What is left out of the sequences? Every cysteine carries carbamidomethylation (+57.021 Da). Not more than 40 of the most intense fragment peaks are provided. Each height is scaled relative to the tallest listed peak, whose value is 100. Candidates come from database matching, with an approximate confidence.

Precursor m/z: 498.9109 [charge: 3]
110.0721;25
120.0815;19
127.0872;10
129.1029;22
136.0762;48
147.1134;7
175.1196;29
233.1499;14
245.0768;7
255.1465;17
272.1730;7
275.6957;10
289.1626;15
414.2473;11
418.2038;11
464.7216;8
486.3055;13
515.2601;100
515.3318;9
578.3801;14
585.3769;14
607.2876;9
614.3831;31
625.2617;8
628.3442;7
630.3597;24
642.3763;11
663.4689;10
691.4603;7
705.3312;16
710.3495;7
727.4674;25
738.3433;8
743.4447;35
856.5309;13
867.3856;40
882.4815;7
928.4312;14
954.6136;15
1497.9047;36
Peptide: N[+0.9840]SLDHGIELPENR
Reliability: strong, 95%
Next best: none found
Modifications: deamidation on N1 | Precursor error: -0.1 ppm | Bond coverage: 7 of 12 | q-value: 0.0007 | Stretches of unproven order: N1-G6
Peak annotations: 110.0721 -> imm. H; 175.1196 -> y1; 289.1626 -> y2; 418.2038 -> y3; 515.2601 -> y4; 625.2617 -> b6; 628.3442 -> y5; 710.3495 -> a7; 738.3433 -> b7; 867.3856 -> b8

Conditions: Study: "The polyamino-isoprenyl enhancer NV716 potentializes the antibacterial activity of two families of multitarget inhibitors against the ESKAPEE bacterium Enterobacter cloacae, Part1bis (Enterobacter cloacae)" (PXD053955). Organism of origin: Enterobacter cloacae. Protein cleavage by trypsin. The instrument was Q Exactive Plus. The software merged each recognised isotope cluster into one peak at charge 1.